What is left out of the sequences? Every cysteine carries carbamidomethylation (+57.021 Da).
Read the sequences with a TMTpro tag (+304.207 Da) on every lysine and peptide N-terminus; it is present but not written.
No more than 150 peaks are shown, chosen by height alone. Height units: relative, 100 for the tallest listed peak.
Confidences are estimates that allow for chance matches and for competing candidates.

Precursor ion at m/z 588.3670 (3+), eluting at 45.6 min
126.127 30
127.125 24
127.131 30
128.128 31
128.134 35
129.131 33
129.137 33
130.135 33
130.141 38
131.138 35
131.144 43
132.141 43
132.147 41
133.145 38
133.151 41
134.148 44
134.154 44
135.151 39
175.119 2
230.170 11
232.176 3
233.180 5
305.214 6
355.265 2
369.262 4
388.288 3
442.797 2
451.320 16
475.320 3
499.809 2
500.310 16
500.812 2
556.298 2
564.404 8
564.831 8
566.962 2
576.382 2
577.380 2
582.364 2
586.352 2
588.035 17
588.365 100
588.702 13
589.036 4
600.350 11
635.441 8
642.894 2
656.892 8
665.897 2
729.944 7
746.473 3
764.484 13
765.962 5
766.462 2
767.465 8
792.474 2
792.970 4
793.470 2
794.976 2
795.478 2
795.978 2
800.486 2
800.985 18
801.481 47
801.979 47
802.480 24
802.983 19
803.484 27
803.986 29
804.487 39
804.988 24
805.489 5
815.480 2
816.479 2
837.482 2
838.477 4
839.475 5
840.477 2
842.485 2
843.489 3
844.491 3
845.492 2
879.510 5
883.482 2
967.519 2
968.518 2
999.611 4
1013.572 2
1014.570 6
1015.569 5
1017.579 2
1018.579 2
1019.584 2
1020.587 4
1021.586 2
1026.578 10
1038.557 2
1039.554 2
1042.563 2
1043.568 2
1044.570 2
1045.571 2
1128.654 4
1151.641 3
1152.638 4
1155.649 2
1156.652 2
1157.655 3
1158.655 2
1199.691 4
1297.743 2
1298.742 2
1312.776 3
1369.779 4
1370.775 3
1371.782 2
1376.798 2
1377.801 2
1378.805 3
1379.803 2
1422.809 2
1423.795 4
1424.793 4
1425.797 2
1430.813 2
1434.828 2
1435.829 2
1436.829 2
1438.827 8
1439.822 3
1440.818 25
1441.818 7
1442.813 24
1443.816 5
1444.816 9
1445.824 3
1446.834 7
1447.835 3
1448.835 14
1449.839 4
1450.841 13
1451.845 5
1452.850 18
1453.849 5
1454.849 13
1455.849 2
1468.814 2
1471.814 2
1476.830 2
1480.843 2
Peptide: KFDEALK
Assignment confidence: 99%
Modifications: only the fixed ones
Molecular formula: C63[13C]21H138N12[15N]6O21
Monoisotopic mass: 1762.0811 Da
Mass error: -1.1 ppm
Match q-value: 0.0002
Protein: ATP-dependent 6-phosphofructokinase, muscle type (PFKM, P08237)
Location: 366-372
Protein's organism: Homo sapiens
Fragment ions:
- 588.37: precursor³⁺
- 134.15: reporter ion
- 134.15: reporter ion
- 132.14: reporter ion
- 131.14: reporter ion
- 133.15: reporter ion
- 132.15: reporter ion
- 135.15: reporter ion
- 130.14: reporter ion
- 133.15: reporter ion
- 128.13: reporter ion
- 131.14: reporter ion
- 129.13: reporter ion
- 130.14: reporter ion
- 129.14: reporter ion
- 128.13: reporter ion
- 127.13: reporter ion
- 126.13: reporter ion
- 127.13: reporter ion
- 500.31: b3²⁺
- 451.32: y1
- 764.48: y4
- 588.70: precursor³⁺ isotope
- 600.35: b5²⁺
- 1026.58: y6
- 564.83: b4²⁺
- 635.44: y3
- 564.40: y2
- 656.89: b6²⁺
- 305.21: intact tag
- 879.51: y5
- 999.61: b3
- 1199.69: b5
- 369.26: b1²⁺
- 589.04: precursor³⁺ 2nd isotope
- 1128.65: b4
- 1312.78: b6
- 746.47: y4-H2O
- 442.80: b2²⁺
- 582.36: precursor-H2O³⁺
- 500.81: b3²⁺ isotope

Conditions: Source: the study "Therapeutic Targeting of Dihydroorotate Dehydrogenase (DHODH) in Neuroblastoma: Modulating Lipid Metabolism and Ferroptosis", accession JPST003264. The analysed material came from Homo sapiens. Conditions of this sample: strain: SK-N-BE(2)C; material: cells; medium: DMEM with 10% fetal bovine serum; mixed conditions: Regorafenib vs DMSO vehicle, DHODH shRNA knockdown vs LacZ control; fraction: fraction 7. Proteins were digested with trypsin. Spectra from Orbitrap Fusion Lumos, fragmentation method HCD.